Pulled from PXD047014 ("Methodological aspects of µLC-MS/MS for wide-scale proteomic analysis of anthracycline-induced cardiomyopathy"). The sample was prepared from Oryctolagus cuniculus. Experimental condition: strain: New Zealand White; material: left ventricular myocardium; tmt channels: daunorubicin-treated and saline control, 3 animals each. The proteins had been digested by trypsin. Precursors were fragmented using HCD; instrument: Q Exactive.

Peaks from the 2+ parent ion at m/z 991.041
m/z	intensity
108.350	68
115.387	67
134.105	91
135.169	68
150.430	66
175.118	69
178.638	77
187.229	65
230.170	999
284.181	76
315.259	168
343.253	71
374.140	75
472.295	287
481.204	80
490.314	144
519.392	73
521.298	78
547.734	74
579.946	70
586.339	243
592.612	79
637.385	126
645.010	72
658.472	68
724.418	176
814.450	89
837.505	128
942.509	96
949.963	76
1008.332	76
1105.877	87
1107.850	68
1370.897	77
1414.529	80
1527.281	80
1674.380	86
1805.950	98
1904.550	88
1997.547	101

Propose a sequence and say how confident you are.
(+229.16)-IENVEQSDLSFNK(+229.16) 0.99

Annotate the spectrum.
{"whole tag": 230.170, "a1": 315.259, "b1": 343.253, "b2": 472.295, "y2": 490.314, "b3": 586.339, "y3": 637.385, "y4": 724.418, "b5": 814.450, "y5": 837.505, "b6": 942.509}